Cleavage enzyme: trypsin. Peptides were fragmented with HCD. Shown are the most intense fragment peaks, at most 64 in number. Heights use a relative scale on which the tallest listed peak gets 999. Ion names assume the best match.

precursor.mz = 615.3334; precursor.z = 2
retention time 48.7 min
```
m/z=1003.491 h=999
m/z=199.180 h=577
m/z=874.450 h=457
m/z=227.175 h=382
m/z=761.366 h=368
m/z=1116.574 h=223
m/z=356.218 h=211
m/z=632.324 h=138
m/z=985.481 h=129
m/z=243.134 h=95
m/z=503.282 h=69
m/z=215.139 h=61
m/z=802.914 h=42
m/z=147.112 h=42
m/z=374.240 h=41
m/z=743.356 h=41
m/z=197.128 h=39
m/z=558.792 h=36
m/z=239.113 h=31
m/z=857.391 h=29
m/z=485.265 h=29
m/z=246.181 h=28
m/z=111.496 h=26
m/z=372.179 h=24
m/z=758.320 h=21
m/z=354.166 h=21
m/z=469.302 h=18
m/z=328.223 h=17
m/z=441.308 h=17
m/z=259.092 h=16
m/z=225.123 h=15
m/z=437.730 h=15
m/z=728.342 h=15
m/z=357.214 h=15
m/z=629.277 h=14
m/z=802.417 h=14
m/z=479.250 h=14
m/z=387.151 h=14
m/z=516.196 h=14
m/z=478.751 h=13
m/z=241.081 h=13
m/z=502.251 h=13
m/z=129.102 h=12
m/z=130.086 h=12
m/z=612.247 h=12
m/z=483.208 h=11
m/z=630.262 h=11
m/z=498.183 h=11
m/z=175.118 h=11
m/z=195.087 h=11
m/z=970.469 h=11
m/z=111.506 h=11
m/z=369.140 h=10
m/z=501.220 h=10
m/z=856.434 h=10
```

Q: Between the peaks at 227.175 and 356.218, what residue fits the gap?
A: The distance between the peaks is 129.043, which fits the residue mass of glutamate (E), 129.043.

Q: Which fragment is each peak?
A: 147.112 y1; 246.181 y2; 374.240 y3; 503.282 y4; 632.324 y5; 761.366 y6; 874.450 y7; 437.730 y7^2; 1003.491 y8; 502.251 y8^2; 1116.574 y9; 558.792 y9^2; 227.175 b2; 356.218 b3; 469.302 b4; 856.434 b7; 129.102 y1-H2O; 130.086 y1-NH3; 357.214 y3-NH3; 743.356 y6-H2O; 372.179 y6-H2O^2; 985.481 y8-H2O; 199.180 a2; 328.223 a3; 441.308 a4; 215.139 internal LE-CO; 225.123 internal LE-H2O; 241.081 internal EE-H2O; 243.134 internal LE; 259.092 internal EE; 369.140 internal EEQ-H2O; 387.151 internal EEQ; 501.220 internal EIEE; 516.196 internal EEEQ

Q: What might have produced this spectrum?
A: ILEIEEEQVK - firm